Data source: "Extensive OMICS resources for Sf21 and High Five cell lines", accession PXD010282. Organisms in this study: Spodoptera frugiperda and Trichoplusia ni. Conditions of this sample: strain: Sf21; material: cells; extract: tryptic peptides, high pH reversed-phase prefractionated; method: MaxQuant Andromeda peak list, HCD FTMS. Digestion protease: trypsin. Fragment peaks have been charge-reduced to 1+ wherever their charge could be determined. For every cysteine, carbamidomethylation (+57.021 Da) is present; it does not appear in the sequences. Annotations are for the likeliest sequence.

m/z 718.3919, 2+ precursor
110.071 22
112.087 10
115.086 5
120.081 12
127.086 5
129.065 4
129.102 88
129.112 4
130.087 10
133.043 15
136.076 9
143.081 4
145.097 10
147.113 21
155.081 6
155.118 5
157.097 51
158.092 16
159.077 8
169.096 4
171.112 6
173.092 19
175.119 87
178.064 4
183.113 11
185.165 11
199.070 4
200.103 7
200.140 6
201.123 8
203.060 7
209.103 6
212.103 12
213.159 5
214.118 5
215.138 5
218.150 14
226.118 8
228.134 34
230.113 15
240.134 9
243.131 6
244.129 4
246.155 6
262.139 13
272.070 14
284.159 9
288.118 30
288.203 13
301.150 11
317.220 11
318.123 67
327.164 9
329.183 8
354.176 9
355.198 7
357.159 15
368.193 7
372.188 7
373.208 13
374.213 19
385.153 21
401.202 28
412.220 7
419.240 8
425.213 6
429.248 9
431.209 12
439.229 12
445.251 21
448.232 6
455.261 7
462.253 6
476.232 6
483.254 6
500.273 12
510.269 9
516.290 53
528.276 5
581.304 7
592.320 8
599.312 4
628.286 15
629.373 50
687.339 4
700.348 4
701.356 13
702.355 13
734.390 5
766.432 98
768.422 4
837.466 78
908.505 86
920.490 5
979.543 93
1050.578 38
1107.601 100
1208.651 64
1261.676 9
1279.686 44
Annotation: y1 +R = 175.119; y2 +A = 246.155; y4 +GA = 374.213; y5 +A = 445.251; y6 +A = 516.290; y7 +L = 629.373; y8 +H = 766.432; y9 +A = 837.466; y9^2 = 419.240; y10 +A = 908.505; y11 +A = 979.543; y12 +A = 1050.578; y13 +G = 1107.601; y14 +T = 1208.651; y15 +A = 1279.686; b2 +GV = 157.097; b3 +A = 228.134; b4 +T = 329.183; b7 +GAA = 528.276; b8 +A = 599.312; b11 +AHL = 920.490; b16 = 1261.676; y1-NH3 = 158.092; b5-H2O = 368.193; b6-H2O = 439.229; b7-H2O = 510.269; b8-H2O = 581.304; a2 = 129.102; a3 = 200.140; int AA-CO = 115.086; int GA = 129.065; int AA = 143.081; int AT-CO = 145.097; int AT-H2O = 155.081; int TG = 159.077; int VA = 171.112; int AT = 173.092; int GAA = 200.103; int AH = 209.103; int ATG-H2O = 212.103; int AAA = 214.118; int ATG = 230.113; int ATGA = 301.150; H immonium = 110.071; R-NH3 immonium = 112.087; R immonium = 129.112
Proposed sequence: GVATGAAAAHLAAGAAR
Reliability: very strong, 99%
Could also be: none
Modifications: none; Elemental formula: C60H102N22O19; Calculated monoisotopic mass: 1434.7692 Da; Mass error: +0.1 ppm; Bonds covered: 14 of 16; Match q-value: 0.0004; From protein: E3 ubiquitin-protein ligase listerin (SFRICE_026061, A0A2H1WMA3); Location: 582-598; Measured neutral mass: 1434.769 Da